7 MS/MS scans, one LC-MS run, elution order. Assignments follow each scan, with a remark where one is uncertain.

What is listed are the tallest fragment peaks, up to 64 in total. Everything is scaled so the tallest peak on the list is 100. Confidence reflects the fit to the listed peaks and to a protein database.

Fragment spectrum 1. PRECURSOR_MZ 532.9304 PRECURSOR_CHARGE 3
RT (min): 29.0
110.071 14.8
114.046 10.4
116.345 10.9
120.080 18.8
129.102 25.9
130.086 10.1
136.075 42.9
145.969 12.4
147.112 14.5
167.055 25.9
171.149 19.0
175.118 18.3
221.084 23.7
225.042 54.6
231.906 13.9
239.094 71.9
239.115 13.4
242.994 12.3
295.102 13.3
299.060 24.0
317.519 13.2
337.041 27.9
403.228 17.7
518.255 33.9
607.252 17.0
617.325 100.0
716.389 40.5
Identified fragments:
175.118  y1 +R
403.228  y3 +VE
518.255  y4 +D
617.325  y5 +V
716.389  y6 +V
239.115  b2 +TH
110.071  H immonium
120.080  F immonium
Leading candidate: THQHEFTVVDVER
Match confidence: near certain
Lower-ranked matches: none
Modifications: none | Calculated mass: 1595.7692 Da | Error: +0.1 ppm | Cleavages seen: 6 of 12

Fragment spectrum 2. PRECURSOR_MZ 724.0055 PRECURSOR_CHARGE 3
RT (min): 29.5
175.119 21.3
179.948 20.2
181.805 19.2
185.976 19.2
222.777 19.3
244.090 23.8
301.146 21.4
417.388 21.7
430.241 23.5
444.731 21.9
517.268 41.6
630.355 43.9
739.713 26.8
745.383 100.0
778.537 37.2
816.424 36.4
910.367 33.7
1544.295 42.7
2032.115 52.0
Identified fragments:
175.119  y1 +R
430.241  y4 +PSA
517.268  y5 +S
630.355  y6 +I
745.383  y7 +D
816.424  y8 +A
244.090  int. DQ
Leading candidate: GIGGEHSSVDQEGTADISPSAR
Match confidence: very likely
Lower-ranked matches: none
Modifications: none | Calculated mass: 2168.9934 Da | Error: +0.6 ppm | Cleavages seen: 6 of 21

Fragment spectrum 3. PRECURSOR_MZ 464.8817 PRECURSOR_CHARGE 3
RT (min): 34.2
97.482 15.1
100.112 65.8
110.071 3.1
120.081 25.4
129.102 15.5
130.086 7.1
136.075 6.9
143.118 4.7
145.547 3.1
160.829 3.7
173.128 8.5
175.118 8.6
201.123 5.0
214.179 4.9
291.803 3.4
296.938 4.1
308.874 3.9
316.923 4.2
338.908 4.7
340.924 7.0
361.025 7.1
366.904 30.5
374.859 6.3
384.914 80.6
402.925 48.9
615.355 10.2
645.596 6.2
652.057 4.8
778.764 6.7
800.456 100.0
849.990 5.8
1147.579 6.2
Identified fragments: no assignments
Leading candidate: unassigned

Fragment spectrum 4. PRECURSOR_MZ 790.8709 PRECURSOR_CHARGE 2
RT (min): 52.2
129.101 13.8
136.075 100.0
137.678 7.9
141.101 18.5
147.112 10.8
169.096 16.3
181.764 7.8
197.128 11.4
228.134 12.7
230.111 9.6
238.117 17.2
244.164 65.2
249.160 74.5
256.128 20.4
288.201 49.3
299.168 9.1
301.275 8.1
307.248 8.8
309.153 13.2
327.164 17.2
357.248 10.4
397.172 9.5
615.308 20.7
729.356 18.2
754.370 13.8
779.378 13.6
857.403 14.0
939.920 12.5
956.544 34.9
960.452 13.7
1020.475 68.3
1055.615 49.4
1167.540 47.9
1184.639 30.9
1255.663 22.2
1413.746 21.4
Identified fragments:
288.201  y2 +LR
615.308  y5 +PDD
729.356  y6 +N
857.403  y7 +Q
1020.475  y8 +Y
1167.540  y9 +F
136.075  Y immonium
Leading candidate: LGDGAFYQNPDDLR
Match confidence: very likely
Lower-ranked matches: none
Modifications: none | Calculated mass: 1579.7267 Da | Error: +0.4 ppm | Cleavages seen: 6 of 13
Apparently also in the isolation window: APSAAEVQQTIELPK/2 at m/z 791.43, with y1 147.112, b2 169.096, y2 244.164, b3 256.128, b4 327.164, y3 357.248, b8 754.370, y8 956.544, y13 1413.746

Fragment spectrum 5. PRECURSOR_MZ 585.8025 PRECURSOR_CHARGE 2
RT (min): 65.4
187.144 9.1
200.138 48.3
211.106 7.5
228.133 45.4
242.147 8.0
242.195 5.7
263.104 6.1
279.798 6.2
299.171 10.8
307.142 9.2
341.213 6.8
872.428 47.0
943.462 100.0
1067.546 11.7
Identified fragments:
307.142  y2 +C(cam)K
872.428  y7
943.462  y8 +A
228.133  b2 +NL
299.171  b3 +A
211.106  b2-NH3
200.138  a2
Leading candidate: NLAFFGTLC(cam)K
Match confidence: likely
Lower-ranked matches: none

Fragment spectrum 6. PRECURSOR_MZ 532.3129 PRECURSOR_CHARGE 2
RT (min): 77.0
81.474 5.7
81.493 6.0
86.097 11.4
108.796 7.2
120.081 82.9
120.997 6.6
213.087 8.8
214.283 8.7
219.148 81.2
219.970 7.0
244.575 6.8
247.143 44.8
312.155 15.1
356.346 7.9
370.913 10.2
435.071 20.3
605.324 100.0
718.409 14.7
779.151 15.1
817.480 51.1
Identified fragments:
605.324  y5
718.409  y6 +I
817.480  y7 +V
247.143  b2 +FV
219.148  a2
213.087  int. PD
312.155  int. PDV
86.097  L/I immonium
120.081  F immonium
Leading candidate: FVVIPDVFK
Match confidence: likely
Lower-ranked matches: none

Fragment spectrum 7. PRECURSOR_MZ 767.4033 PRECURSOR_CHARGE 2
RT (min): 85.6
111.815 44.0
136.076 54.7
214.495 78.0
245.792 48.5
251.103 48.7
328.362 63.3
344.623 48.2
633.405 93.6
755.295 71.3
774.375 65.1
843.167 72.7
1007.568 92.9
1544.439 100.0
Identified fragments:
633.405  y5
251.103  b2 +YS
136.076  Y immonium
Leading candidate: YSEFINFPIYLK
Match confidence: toss-up
Lower-ranked matches: none

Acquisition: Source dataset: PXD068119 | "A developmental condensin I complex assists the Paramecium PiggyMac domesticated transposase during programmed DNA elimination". The biological source of the sample is Paramecium tetraurelia. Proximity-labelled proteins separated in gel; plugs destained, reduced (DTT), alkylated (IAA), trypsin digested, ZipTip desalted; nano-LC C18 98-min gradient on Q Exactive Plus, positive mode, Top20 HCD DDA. The protease used was trypsin.